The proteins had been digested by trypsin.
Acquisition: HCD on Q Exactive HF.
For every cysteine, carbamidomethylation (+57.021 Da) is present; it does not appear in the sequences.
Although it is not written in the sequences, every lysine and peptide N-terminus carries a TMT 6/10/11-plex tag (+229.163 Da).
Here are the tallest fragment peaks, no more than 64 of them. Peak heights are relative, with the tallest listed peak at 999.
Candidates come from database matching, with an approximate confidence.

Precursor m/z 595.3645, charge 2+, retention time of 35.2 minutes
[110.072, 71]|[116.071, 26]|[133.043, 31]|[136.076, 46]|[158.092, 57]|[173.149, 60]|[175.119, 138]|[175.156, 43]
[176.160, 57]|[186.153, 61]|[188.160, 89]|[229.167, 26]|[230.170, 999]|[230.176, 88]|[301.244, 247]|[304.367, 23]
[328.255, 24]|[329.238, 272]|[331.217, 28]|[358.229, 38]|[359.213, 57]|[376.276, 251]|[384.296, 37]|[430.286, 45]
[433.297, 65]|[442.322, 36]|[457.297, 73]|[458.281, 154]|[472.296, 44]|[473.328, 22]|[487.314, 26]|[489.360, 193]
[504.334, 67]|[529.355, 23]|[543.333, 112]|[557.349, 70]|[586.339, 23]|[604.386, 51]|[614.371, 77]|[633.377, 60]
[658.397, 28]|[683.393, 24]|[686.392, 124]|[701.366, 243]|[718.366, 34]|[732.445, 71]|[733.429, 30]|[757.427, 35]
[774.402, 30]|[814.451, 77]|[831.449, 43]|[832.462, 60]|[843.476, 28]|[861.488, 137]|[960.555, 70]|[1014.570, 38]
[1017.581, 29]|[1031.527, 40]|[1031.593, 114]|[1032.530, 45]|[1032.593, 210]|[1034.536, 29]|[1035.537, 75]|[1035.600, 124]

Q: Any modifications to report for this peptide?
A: None.

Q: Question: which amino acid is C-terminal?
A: Lysine, K.

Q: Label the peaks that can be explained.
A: [(230.170, "tag ion"), (301.244, "a1"), (329.238, "b1"), (376.276, "y1"), (430.286, "a2"), (433.297, "y2"), (458.281, "b2"), (504.334, "y3"), (529.355, "a3"), (557.349, "b3"), (633.377, "y4"), (658.397, "a4"), (686.392, "b4"), (732.445, "y5"), (757.427, "b5"), (814.451, "b6"), (843.476, "y6-18"), (861.488, "y6")]

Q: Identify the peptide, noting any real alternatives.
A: VEVEAGK (very high)